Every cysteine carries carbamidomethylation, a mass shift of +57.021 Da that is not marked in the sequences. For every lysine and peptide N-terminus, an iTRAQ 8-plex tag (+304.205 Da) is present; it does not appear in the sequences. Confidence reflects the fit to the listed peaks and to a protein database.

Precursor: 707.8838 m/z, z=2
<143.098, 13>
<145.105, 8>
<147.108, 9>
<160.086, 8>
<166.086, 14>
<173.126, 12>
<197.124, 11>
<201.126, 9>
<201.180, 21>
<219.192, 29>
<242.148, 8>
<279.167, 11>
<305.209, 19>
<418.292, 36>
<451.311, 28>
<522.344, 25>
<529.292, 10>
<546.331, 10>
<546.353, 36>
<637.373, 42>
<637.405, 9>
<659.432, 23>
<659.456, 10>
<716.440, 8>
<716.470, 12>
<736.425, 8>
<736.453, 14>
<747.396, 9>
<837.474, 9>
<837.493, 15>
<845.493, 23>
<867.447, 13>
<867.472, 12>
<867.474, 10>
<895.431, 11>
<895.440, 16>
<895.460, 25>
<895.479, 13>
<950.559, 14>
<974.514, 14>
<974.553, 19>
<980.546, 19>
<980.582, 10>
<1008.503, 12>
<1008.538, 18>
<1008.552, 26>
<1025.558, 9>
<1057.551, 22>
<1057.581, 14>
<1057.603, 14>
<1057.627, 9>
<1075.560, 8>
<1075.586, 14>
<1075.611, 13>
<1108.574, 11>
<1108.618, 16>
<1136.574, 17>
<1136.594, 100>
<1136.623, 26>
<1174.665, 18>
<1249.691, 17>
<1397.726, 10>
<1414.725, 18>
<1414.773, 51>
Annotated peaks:
166.086 → y1
279.167 → y2
895.460 → b5
1008.552 → b6
1136.594 → b7
1249.691 → b8
747.396 → b4-NH3
867.472 → a5
980.546 → a6
1414.773 → precursor
Suggested sequence: SRESMIQLF - probable, 90%
Formula: C55[13C]7H103N16[15N]O18S; Monoisotopic mass: 1413.7593 Da; Error: -4.4 ppm; Intensity explained: 25%; Residues the ladder does not order: S1-M5
Likely co-fragmented peptide: IQIGEETVITVDAK, 3+, precursor 708.75. Ions: b2 546.353, y4 736.453, y5 837.493, b6 974.553, b8 1174.665

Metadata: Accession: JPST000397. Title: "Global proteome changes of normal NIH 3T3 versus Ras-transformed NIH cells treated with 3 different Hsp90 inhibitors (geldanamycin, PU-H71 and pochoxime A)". Sample: Mus musculus. Sample details: material: cultured fibroblast cells; time: 24 h treatment; medium: DMEM with 10% fetal bovine serum; mixed in run: normal NIH-3T3 and Ras-transformed NIH-3T3 cells treated with vehicle (DMSO), geldanamycin, PU-H71 or pochoxime A. Digest: trypsin. Instrument of acquisition: TripleTOF 5600.